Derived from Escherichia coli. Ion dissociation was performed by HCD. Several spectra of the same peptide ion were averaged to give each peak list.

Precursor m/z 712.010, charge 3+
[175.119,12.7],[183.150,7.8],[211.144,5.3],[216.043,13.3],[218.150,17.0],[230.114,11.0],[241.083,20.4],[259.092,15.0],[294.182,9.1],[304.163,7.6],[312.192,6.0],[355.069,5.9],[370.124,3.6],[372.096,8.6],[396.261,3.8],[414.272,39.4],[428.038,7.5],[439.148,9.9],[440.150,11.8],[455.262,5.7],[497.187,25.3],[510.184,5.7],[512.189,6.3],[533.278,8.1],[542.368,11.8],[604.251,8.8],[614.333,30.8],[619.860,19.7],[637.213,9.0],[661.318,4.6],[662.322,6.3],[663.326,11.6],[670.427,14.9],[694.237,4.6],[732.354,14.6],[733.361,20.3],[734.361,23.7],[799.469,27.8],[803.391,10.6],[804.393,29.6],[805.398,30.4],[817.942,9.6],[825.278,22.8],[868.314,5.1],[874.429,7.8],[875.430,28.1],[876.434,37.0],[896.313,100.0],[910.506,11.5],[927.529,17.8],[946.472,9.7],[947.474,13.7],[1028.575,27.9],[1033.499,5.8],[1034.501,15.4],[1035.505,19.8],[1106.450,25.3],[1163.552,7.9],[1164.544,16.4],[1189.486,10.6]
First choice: Y[+79.9663]QQHGMAPLTQEQKPVAK
How sure: almost certain
PTMs: phosphorylation on Y1; Calculated mass: 2133.0078 Da; Bond coverage: 14 of 17; From protein: Cell division protein FtsZ (ftsZ, P0A9A6); Location: 339-356; Order taken from the database: Y1-Q2, P15-V16, A17-K18
Explained peaks: b7 at 896.313 | y4 at 414.272 | y9 at 1028.575 | y7 at 799.469 | b8(2+) at 497.187 | b9 at 1106.450 | b6 at 825.278 | y11(2+) at 619.860 | y8 at 927.529 | y2 at 218.150 | y6 at 670.427 | a1 at 216.043 | y5 at 542.368 | b7-NH3(2+) at 440.150 | y8-NH3 at 910.506 | int(TQ) at 230.114 | b10-H2O at 1189.486 | y15(2+) at 817.942 | int(PLT-H2O) at 294.182 | b4 at 637.213 | b10(2+) at 604.251 | b2 at 372.096 | int(PL-CO) at 183.150 | int(PLT) at 312.192 | b2-NH3 at 355.069 | y8-H2O(2+) at 455.262 | int(PL) at 211.144 | a7 at 868.314 | b5 at 694.237 | y4-H2O at 396.261